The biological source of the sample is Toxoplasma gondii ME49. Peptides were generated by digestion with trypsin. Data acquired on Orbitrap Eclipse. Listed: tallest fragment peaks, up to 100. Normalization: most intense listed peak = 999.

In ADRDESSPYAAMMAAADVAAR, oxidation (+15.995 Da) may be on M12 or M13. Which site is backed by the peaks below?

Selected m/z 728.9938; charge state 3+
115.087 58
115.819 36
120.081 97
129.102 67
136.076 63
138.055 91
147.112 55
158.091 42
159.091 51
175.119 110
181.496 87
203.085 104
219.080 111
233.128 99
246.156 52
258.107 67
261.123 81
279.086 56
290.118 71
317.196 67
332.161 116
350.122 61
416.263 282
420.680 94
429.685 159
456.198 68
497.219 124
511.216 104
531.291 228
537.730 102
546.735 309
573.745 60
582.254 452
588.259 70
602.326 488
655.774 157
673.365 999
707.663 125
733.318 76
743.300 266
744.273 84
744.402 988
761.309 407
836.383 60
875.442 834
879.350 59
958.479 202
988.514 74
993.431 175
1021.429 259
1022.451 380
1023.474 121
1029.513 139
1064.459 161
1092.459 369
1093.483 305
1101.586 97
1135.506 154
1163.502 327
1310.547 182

The position is M12, as in ADRDESSPYAAM[Oxidation]MAAADVAAR. The evidence from b12++ at 655.774, y9 at 875.442 and b12 at 1310.547 fits M12 and not M13.

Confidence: very high, 99%
Fragment annotation: imm Y 136.076, y1-NH3 158.091, y1 175.119, internal-MA 203.085, internal-AM[Oxidation] 219.080, internal-PY-CO 233.128, y2 246.156, internal-AAD 258.107, internal-PY 261.123, internal-M[Oxidation]M 279.086, internal-AAM[Oxidation] 290.118, y3 317.196, internal-PYA 332.161, internal-AM[Oxidation]M 350.122, y4 416.263, b8-H2O++ 420.680, b8++ 429.685, b9++ 511.216, y5 531.291, b10-H2O++ 537.730, b10++ 546.735, b11-NH3++ 573.745, b11++ 582.254, y6 602.326, b12++ 655.774, y7 673.365, p-CH4SO+++ 707.663, a7 733.318, b7-H2O 743.300, y8 744.402, b7 761.309, y9 875.442, y10-CH4SO 958.479, a9 993.431, b9 1021.429, y11-CH4SO 1029.513, b10 1092.459, a11 1135.506, b11 1163.502, b12 1310.547